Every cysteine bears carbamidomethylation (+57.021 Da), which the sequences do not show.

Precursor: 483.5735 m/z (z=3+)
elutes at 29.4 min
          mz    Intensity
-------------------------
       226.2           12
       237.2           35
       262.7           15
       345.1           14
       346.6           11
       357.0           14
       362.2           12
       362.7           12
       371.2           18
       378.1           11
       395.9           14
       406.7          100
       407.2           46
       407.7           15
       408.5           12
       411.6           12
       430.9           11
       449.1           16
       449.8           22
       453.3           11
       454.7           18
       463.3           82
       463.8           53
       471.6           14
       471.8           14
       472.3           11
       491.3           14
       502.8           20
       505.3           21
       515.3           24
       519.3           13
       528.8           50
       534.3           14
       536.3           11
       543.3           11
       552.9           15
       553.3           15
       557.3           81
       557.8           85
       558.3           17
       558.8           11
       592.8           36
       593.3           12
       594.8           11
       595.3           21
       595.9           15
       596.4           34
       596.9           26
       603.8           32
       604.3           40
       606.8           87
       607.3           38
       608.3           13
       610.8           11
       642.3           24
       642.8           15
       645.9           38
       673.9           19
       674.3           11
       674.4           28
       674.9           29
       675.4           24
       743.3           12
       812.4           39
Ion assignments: 237.2 [y2], 371.2 [b6^2+], 406.7 [b7^2+], 463.3 [b8^2+], 528.8 [b9^2+], 557.3 [b10^2+], 604.3 [b5], 606.8 [b11^2+], 642.3 [b12^2+], 812.4 [b7]
Sequence: RFGENHAIMGVAF (confidence 99%)
Modifications: none
Formula: C65H97N19O17S
Calculated mass: 1447.7031 Da
Precursor mass error: -3.0 ppm
Share of listed intensity explained: 34%
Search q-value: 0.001
Organism: Homo sapiens
Measured neutral mass: 1447.699 Da

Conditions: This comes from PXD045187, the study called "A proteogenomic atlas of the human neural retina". In terms of species, the sample is from Homo sapiens. Sample details: material: neural retina; clinical group: healthy (no visual impairment). enzyme=chymotrypsin. Which instrument? timsTOF Pro 2. Low-resolution MS/MS; allow 0.5 m/z on fragment masses.